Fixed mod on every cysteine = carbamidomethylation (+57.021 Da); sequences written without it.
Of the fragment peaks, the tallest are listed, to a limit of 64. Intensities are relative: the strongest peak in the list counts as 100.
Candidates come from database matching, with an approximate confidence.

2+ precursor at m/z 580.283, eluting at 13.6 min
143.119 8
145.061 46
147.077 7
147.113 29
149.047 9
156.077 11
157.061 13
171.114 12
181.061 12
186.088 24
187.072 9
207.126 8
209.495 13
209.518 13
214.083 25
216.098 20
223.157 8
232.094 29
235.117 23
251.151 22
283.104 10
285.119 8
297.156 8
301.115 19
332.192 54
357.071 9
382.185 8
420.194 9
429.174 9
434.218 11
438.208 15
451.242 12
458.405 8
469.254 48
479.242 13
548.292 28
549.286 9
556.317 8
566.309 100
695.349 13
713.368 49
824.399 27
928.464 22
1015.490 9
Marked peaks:
145.061	b2
147.113	y1
186.088	internal GQ
207.126	internal PH-CO
214.083	b3-H2O
216.098	internal SQ
232.094	b3
235.117	internal PH
301.115	b4-H2O
332.192	y3
382.185	internal FPH
429.174	b5-H2O
451.242	y4-H2O
469.254	y4
549.286	y5-NH3
566.309	y5
713.368	y6
824.399	y7-NH3
928.464	y8
1015.490	y9
Rank 1: SGSSQFPHGQK (near certain)
Formula: C49H74N16O17
Theoretical neutral mass: 1158.5418 Da
Bond coverage: 7 of 10
Neutral mass: 1158.551 Da
Order not fixed by the main ion series: S1-G2, S4-Q5, G9-Q10

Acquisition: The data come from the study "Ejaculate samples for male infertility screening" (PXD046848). Sample source (organism): Homo sapiens. Sample conditions: material: whole ejaculate; clinical group: healthy normozoospermic fertile. enzyme=trypsin. Note that the instrument was Q Exactive HF.